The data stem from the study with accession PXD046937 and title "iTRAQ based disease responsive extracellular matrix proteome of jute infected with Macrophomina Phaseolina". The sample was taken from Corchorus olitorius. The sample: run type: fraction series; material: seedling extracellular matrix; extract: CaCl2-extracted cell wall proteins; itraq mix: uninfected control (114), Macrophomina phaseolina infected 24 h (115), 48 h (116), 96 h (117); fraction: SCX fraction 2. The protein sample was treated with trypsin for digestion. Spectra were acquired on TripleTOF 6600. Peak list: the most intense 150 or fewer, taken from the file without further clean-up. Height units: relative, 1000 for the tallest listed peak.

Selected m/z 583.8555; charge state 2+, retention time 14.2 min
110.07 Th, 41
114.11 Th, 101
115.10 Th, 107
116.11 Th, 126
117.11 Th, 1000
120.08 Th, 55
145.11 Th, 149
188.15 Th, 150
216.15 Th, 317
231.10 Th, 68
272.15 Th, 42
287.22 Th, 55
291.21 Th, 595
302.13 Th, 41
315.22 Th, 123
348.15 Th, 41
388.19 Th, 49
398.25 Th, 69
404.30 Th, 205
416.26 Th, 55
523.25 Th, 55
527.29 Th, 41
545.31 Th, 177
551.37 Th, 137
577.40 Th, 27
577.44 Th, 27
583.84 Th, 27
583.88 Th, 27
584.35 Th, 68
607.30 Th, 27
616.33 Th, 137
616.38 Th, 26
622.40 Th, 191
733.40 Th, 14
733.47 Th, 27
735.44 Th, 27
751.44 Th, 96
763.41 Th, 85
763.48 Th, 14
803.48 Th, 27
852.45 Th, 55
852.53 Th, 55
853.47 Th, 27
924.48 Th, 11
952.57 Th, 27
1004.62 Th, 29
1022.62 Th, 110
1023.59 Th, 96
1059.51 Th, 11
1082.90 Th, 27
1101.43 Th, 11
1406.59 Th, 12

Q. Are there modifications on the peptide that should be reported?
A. Yes, this peptide carries an iTRAQ 4-plex tag on the N-terminus and an iTRAQ 4-plex tag on K8.

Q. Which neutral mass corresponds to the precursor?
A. Neutral mass = 2 × (m/z − 1.00728) = 1165.696 Da.

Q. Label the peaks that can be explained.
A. 117.11 reporter, 404.30 y2, 622.40 y4, 545.31 b4, 188.15 a1, 551.37 y3, 616.33 b5, 116.11 reporter, 315.22 b2, 115.10 reporter, 114.11 reporter, 751.44 y5, 763.41 b6, 398.25 b3-H2O, 231.10 int TE, 120.08 imm F, 287.22 a2, 416.26 b3, 348.15 int EAF, 527.29 b4-H2O

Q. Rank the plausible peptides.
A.
1. (itraq4)-AVTEAFIK(itraq4) (almost certain)

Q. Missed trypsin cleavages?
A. Zero.